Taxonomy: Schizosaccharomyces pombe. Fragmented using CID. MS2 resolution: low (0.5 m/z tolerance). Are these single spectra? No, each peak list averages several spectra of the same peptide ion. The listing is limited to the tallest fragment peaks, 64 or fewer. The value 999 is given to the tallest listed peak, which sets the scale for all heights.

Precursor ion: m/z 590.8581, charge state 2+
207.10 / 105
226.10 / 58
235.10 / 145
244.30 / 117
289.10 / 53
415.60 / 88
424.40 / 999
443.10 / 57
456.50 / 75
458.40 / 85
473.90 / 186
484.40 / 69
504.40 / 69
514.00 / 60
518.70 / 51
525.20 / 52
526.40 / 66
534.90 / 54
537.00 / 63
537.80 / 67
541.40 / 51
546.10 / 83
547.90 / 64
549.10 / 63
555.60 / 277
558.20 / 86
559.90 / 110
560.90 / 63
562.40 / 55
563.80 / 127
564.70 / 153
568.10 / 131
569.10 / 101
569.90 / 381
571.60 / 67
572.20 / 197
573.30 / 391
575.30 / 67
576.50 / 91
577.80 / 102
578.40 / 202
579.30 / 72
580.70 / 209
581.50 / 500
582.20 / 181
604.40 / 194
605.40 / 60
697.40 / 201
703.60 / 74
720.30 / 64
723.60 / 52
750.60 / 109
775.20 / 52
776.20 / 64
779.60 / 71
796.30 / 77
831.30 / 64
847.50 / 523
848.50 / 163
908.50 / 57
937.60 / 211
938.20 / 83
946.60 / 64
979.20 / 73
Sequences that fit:
  SFVPPKPAIPK (0.98)
Modifications: none
Calculated mass: 1179.7016 Da
Matched intensity: 37%
Taxon: Schizosaccharomyces pombe
Marked peaks:
207.10 → a2
226.10 → y2-H2O
235.10 → b2
244.30 → y2
424.40 → y8++
473.90 → y9++
581.50 → precursor-H2O++
750.60 → y7
847.50 → y8
848.50 → y8 isotope
937.60 → b9
946.60 → y9